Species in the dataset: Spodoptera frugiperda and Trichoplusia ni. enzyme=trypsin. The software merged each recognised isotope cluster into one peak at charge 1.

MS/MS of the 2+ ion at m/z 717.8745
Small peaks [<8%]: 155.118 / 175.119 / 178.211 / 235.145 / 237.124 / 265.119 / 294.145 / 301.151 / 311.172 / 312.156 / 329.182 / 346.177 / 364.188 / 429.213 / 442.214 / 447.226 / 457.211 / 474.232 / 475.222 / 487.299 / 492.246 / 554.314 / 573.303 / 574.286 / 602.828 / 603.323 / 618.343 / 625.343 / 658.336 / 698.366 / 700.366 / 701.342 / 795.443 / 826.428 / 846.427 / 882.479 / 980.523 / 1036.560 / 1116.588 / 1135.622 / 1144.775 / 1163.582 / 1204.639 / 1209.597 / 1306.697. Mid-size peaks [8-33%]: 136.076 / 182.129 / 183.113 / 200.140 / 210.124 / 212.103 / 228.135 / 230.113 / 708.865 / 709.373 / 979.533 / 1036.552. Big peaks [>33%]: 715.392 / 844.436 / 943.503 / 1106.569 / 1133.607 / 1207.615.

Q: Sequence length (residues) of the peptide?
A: Residue count: 13.

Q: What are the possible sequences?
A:
#1 QVTYVEPMGGVVR | 99%

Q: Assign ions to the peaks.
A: imm. Y 136.076, y1 175.119, a2 200.140, b2-H2O 210.124, b2 228.135, int. TY-CO 237.124, int. TY 265.119, b3-H2O 311.172, b3-NH3 312.156, b3 329.182, int. VTY-H2O 346.177, int. VTY 364.188, int. PMGGV 442.214, int. VEPM 457.211, b4-H2O 474.232, b4-NH3 475.222, y5 487.299, b4 492.246, b5-H2O 573.303, b5-NH3 574.286, y6 618.343, y7-NH3 698.366, parent-H2O^2+ 708.865, parent-H2O^2+ isotope 709.373, y7 715.392, y8-H2O 826.428, y8 844.436, y9 943.503, y10 1106.569, y11 1207.615